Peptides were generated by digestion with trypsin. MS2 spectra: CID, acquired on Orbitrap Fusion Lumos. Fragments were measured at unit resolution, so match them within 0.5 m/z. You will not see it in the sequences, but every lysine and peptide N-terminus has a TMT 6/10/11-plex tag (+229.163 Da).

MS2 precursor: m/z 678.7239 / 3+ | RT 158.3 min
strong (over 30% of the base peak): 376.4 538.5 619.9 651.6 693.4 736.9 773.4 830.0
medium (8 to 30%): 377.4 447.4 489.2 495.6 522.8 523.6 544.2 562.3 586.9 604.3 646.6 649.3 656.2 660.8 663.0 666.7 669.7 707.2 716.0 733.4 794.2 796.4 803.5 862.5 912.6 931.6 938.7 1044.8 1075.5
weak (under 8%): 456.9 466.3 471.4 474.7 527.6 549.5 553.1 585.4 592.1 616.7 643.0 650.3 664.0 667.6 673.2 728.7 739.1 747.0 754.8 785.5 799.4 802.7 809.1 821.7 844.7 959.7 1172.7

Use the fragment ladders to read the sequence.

The uncharged mass of the precursor at m/z 678.7239 (3+) is 2033.150 Da.

y series from the C-terminal end, starting value H2O + H+ (19.018):
y1 376.4: +357.4 = K(+229.16)
y2 489.2: +112.8 = L/I
y3 604.3: +115.1 = D
y4 733.4: +129.1 = E
y5 862.5: +129.1 = E
Step from the final y ion to the whole peptide (MH+): 1171.7 = residues left unassigned

b ions read from the N-terminal end; the starting point is a proton (1.007):
b? 656.2: +655.2 = residues left unassigned
b? 803.5: +147.3 = F
b? 931.6: +128.1 = Q
b? 1044.8: +113.2 = L/I
b? 1172.7: +127.9 = Q

The steps fix (655.2 Da)FQLQEEDLK, where a mass stands for residues that they leave open. Each L may be isoleucine.

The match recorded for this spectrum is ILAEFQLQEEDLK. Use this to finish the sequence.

- [TMT6plex]-ILAE: calculated 655.411, observed 655.2
Total: 2033.145 Da calculated, 2033.150 Da from the precursor.

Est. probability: 99%
Annotated peaks:
b12++ 830.0
y1 376.4
b9++ 651.6
b11++ 773.4
b8++ 586.9
b6 931.6
y3 604.3
b4 656.2
b7 1044.8
b10++ 716.0
b7++ 522.8
y5 862.5
y2 489.2
y4 733.4
y1 isotope 377.4
b5 803.5
y6++ 495.6
y2-H2O 471.4
b8 1172.7
y8++ 616.7
b6++ 466.3
b5-H2O 785.5